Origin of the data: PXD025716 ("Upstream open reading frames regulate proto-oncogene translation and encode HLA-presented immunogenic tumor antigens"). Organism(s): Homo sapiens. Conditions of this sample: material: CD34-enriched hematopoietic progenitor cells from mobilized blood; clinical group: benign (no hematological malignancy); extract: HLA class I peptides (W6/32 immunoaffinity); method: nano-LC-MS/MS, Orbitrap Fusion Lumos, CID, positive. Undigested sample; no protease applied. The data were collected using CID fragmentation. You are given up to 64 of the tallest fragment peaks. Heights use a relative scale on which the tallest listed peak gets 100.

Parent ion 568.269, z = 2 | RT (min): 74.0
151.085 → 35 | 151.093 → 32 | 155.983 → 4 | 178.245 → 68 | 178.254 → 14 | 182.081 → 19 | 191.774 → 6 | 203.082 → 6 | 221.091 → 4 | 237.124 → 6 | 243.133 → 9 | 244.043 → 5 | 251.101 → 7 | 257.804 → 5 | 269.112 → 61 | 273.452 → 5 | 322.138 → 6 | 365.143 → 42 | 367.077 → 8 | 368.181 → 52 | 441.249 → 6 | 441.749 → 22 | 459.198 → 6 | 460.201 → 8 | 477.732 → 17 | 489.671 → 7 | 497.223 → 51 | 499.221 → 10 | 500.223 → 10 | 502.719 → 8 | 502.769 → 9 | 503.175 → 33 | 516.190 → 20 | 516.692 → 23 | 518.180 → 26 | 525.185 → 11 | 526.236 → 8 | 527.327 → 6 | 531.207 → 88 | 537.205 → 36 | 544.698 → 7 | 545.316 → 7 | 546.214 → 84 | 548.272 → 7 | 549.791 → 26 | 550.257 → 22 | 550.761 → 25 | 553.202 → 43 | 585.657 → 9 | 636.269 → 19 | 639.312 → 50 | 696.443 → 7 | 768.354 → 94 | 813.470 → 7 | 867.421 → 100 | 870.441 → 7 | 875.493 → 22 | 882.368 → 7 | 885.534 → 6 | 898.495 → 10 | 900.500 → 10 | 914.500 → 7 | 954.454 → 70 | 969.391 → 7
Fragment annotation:
182.081  y1+
269.112  y2+
368.181  y3+
497.223  y4+
639.312  b5+
768.354  b6+
867.421  b7+
954.454  b8+
251.101  y2-H2O+
Hits:
* QYYALEVSY, likely, 80%
* YKYPSDISY, unlikely, 15%
More than one sequence is compatible with the scan.